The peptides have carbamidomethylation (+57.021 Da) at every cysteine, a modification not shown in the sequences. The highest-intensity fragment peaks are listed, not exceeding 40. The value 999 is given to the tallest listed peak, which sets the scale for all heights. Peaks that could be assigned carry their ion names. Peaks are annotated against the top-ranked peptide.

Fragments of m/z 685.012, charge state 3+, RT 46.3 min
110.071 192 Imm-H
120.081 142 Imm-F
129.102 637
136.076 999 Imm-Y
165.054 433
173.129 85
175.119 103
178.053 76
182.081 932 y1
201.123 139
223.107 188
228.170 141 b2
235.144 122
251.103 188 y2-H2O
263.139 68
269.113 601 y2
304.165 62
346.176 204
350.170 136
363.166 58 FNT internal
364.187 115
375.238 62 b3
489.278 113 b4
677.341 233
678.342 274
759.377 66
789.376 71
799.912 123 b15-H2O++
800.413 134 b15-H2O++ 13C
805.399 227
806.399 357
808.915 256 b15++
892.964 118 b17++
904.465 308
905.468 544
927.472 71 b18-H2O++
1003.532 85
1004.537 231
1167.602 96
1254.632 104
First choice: VKFNTIETTLTHSSGPASY
Chance of being right: 0.90
Modified residues: none
Calculated monoisotopic mass: 2052.0164 Da
Bond coverage: 6 of 18
Peptide ends: one end was not made by the enzyme

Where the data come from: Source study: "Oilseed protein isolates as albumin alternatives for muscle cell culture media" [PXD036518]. The peptides result from digestion with trypsin. Mass spectrometer Orbitrap Exploris 480, fragmentation HCD.